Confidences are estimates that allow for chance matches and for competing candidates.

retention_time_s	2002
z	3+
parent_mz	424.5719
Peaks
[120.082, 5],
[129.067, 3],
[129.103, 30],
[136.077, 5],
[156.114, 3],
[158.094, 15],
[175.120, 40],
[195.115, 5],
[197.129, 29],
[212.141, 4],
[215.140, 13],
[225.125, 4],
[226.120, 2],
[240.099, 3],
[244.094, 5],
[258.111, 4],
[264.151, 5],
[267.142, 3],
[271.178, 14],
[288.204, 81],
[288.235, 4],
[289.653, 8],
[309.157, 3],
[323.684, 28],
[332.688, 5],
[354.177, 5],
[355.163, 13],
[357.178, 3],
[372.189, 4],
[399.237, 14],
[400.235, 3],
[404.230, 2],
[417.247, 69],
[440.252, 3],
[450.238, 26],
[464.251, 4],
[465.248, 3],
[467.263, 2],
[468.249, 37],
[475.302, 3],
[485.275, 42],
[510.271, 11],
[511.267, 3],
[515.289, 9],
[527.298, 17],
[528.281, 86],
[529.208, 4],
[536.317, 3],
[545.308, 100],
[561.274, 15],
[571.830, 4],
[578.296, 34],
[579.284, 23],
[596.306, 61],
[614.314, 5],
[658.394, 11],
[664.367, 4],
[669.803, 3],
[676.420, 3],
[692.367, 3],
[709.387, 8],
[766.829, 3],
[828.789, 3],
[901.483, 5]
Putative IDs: {"Q[+0.9840]LKDQLQEIR": 0.95}
Modified residues: deamidation on Q1; Theoretical neutral mass: 1270.6881 Da; Explained intensity: 68%; Source protein: Ras association domain-containing protein 8 (RASSF8, Q8NHQ8); Location: 239-248; Neutral mass: 1270.694 Da
Peak annotations:
- y1, 175.120
- y2, 288.204
- y3, 417.247
- y4, 545.308
- y5, 658.394
- y7, 901.483
- y8(2+), 515.289
- y9(2+), 571.830
- b5, 614.314
- y1-17, 158.094
- y2-17, 271.178
- y3-18, 399.237
- y4-18, 527.298
- y4-17, 528.281
- y4-18(2+), 264.151
- b2-18, 225.125
- b4-18, 468.249
- b5-18, 596.306
- b6-18, 709.387
- a2, 215.140
- int(QE-18), 240.099
- int(DQ), 244.094
- int(QE), 258.111
- int(DQL), 357.178
- int(KDQ), 372.189
- int(LKDQ), 485.275

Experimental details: Sample source (organism): Homo sapiens. The proteins underwent trypsin digestion. Precursors were fragmented using HCD.